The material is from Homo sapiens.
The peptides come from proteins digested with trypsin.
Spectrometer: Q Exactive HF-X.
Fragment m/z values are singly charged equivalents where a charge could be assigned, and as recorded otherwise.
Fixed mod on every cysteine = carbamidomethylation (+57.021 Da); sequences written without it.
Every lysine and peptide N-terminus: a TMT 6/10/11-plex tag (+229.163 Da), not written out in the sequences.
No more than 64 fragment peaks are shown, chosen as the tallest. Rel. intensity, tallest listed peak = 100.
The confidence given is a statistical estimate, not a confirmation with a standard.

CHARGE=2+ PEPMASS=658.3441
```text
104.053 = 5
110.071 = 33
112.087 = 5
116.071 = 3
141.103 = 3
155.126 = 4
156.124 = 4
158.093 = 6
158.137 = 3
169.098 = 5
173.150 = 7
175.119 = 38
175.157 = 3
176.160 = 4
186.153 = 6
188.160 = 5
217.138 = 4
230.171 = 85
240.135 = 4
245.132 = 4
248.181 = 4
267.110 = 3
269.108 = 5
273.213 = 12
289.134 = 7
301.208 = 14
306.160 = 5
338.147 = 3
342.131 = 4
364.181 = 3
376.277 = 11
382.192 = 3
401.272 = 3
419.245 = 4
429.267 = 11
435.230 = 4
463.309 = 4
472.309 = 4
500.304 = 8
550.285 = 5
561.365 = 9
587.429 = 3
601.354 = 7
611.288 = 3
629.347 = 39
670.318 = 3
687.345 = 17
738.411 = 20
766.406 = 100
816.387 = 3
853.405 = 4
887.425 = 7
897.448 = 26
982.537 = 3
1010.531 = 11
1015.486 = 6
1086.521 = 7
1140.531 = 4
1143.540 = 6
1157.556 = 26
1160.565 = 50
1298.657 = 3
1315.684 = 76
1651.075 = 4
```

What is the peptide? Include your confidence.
{"AQAEHMLMR": "99%"}

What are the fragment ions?
104.053	imm M
110.071	imm H
112.087	imm R-17
158.093	y1-17
175.119	y1
217.138	internal ML-28
230.171	whole tag
245.132	internal ML
267.110	internal EH
269.108	internal HM
273.213	a1
289.134	y2-17
301.208	b1
306.160	y2
338.147	internal AEH
382.192	internal HML
401.272	a2
419.245	y3
429.267	b2
472.309	a3
500.304	b3
550.285	y4
601.354	a4
629.347	b4
670.318	y5-17
687.345	y5
738.411	a5
766.406	b5
816.387	y6
887.425	y7
897.448	b6
982.537	a7
1010.531	b7
1015.486	y8
1315.684	parent

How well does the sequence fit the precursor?
The expected m/z is 658.3443, making the error -0.2 ppm.